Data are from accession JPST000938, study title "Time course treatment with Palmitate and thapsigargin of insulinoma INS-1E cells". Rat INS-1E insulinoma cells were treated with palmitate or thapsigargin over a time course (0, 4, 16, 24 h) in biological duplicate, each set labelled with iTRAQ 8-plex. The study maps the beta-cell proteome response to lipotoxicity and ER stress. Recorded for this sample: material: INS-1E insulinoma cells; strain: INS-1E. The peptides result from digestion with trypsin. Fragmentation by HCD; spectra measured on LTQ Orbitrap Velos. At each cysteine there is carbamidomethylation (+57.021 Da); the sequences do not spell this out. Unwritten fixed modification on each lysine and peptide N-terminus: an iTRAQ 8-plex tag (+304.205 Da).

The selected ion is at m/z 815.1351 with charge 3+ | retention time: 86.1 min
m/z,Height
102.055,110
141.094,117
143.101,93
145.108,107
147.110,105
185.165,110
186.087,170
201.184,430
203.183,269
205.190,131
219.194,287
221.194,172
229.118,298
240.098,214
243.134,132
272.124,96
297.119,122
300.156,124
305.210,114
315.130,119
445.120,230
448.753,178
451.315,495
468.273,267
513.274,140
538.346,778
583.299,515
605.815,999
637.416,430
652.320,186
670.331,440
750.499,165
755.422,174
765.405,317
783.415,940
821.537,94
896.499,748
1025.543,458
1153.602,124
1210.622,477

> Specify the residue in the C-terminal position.
Lysine [K].

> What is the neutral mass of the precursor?
First m/z − 1.00728, then × 3: 2442.383 Da.

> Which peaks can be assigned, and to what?
783.415 → b4
538.346 → y2
896.499 → b5
583.299 → b2
451.315 → y1
1210.622 → b8
1025.543 → b6
670.331 → b3
637.416 → y3
765.405 → b4-H2O
229.118 → VE internal
468.273 → b1
652.320 → b3-H2O
755.422 → a4
186.087 → QG internal
750.499 → y4
243.134 → LE internal
300.156 → VEA internal
1153.602 → b7
297.119 → EQG-H2O internal
315.130 → EQG internal
305.210 → whole tag
102.055 → imm(E)
272.124 → EAA internal
821.537 → y5

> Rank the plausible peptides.
YDSLLEQGLVEAALVSK (near certain, 99%)